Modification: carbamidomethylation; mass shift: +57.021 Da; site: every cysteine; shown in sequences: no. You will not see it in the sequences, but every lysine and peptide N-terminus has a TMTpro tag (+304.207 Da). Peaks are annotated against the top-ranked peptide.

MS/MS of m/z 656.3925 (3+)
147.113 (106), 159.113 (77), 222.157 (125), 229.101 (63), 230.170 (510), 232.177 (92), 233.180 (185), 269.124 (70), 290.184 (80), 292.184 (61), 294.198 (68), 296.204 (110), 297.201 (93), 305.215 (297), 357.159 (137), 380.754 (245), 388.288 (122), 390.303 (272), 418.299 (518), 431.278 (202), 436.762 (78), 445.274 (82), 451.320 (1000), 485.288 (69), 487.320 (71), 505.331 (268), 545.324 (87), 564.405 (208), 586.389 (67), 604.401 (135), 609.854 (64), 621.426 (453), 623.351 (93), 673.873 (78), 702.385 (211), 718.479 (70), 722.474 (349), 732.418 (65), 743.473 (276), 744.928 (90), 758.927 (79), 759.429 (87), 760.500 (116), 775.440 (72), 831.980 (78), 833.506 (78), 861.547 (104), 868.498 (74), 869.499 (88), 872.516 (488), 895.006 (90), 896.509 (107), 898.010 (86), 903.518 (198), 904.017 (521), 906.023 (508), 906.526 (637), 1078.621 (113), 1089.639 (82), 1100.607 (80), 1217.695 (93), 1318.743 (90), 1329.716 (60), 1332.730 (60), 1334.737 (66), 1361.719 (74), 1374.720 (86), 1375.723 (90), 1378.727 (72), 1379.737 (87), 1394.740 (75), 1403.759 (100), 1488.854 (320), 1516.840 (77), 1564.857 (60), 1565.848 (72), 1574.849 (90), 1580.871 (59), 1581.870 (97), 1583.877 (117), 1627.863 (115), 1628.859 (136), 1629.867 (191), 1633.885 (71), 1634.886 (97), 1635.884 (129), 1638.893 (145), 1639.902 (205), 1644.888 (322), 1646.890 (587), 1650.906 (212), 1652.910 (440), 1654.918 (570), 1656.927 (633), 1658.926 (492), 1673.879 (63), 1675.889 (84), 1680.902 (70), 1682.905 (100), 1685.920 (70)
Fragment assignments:
y1	451.320
b1	418.299
b5-NH3	872.516
y3	621.426
y4	722.474
a11	1488.854
intact tag	305.215
b4-NH3	743.473
a1	390.303
b2	505.331
b4++	380.754
b10++	702.385
y2	564.405
int. PMQ	357.159
b3	604.401
b4	760.500
y7	1078.621
b10	1403.759
b8++	623.351
b11++ iso1	759.429
b5++	445.274
b7-NH3	1100.607
b11++	758.927
b5-NH3++	436.762
y5-NH3	833.506
b9++	673.873
b11	1516.840
y11++	775.440
b2-H2O	487.320
b6-NH3++	485.288
b3-H2O	586.389
b9-NH3	1329.716
Candidate sequences:
#1 ISVREPMQTGIK - 0.99
Chemical formula: C74[13C]14H153N19[15N]4O24S | Error: +1.3 ppm | Share of listed intensity explained: 38% | Bonds covered: 9 of 11 | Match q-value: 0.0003 | From protein: ATP synthase F(1) complex subunit alpha, mitochondrial (Atp5f1a, Q03265) | Residues: 183-194 | Protein's organism: Mus musculus | Neutral mass: 1966.156 Da | Stretches of unproven order: P6-Q8

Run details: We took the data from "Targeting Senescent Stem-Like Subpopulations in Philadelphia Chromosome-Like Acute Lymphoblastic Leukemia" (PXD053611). Derived from Mus musculus. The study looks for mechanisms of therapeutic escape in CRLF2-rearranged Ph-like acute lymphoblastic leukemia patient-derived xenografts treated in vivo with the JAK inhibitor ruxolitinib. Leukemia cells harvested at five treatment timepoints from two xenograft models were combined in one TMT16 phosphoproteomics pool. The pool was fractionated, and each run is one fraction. The sample: run type: fraction series; material: leukemia cells from xenograft; health: CRLF2-rearranged Ph-like B-cell acute lymphoblastic leukemia; treatment: ruxolitinib in vivo; extract: TiO2 phosphopeptide enrichment; mixed channels: ruxolitinib 0, 3, 7, 28, 56 days in two xenograft models; fraction: 20. Digest: trypsin. Mass spectrometer Q Exactive HF, fragmentation HCD.